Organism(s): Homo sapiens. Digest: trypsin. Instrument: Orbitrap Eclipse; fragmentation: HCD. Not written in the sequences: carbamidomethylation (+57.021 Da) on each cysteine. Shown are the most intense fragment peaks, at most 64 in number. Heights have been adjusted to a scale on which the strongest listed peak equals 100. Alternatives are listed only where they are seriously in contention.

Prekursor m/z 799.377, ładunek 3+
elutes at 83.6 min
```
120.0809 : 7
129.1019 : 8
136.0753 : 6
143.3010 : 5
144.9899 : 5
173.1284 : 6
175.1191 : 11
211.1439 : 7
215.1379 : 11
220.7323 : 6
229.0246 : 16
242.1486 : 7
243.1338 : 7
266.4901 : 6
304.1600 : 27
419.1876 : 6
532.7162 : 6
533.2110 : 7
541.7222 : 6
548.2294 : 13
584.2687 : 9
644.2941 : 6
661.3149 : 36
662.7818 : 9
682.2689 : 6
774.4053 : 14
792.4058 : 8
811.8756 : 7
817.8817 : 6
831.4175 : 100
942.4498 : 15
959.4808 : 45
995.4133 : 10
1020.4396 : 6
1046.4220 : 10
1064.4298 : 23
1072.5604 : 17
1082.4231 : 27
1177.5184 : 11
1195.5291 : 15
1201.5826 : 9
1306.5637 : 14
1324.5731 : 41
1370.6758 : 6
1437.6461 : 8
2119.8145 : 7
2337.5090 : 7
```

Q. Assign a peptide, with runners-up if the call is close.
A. ELAGQHEDDSLELQGLLEDER, 99%

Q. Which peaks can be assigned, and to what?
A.
175.1191 y1
304.1600 y2
419.1876 y3
548.2294 y4
661.3149 y5
774.4053 y6
831.4175 y7
959.4808 y8
1072.5604 y9
1201.5826 y10
243.1338 b2
995.4133 b9
1082.4231 b10
541.7222 b10(2+)
1195.5291 b11
1324.5731 b12
662.7818 b12(2+)
1437.6461 b13
811.8756 b15(2+)
644.2941 y5-NH3
942.4498 y8-NH3
1064.4298 b10-H2O
532.7162 b10-H2O(2+)
533.2110 b10-NH3(2+)
1177.5184 b11-H2O
1306.5637 b12-H2O
215.1379 a2
242.1486 LQ internal

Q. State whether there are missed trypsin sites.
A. There are none.

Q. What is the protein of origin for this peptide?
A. Coiled-coil domain-containing protein 136 (CCDC136, Q96JN2), residues 77 to 97.

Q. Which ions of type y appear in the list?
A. y1, y2, y3, y4, y5, y6, y7, y8, y9 and y10.